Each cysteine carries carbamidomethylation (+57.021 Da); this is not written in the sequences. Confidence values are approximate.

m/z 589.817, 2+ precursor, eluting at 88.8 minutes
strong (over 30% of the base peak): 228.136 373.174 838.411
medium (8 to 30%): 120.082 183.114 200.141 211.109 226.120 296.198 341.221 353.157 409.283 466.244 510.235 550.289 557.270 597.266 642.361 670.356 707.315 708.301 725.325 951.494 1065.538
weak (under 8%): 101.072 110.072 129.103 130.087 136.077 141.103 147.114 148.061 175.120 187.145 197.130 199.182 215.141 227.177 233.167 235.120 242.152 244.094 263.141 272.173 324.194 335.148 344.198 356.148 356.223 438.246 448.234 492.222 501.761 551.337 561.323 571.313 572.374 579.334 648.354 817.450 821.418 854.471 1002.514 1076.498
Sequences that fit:
1) LNLLQSHPQE - 99%
Matched intensity: 63%
From protein: Glutaminyl-peptide cyclotransferase-like protein (QPCTL, Q9NXS2)
Organism: Homo sapiens
Measured neutral mass: 1177.619 Da
Peak annotations:
Imm-Q: 101.07
Imm-H: 110.07
y1+: 148.06
int. LL-CO: 199.18
a2+: 200.14
b2-NH3+: 211.11
int. PQ: 226.12
int. LL: 227.18
b2+: 228.14
int. HP: 235.12
int. LQ: 242.15
b3-NH3+: 324.19
int. QSH-H2O: 335.15
b3+: 341.22
int. QSH: 353.16
y3-NH3+: 356.15
y3+: 373.17
int. LQSH: 466.24
y4-H2O+: 492.22
y4+: 510.24
y5+: 597.27
y6-H2O+: 707.32
y6-NH3+: 708.30
y6+: 725.33
y7+: 838.41
y8+: 951.49
y9+: 1065.54

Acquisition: Species: Homo sapiens. The sample: method: Q Exactive, LC-MS/MS. Fragmented by HCD.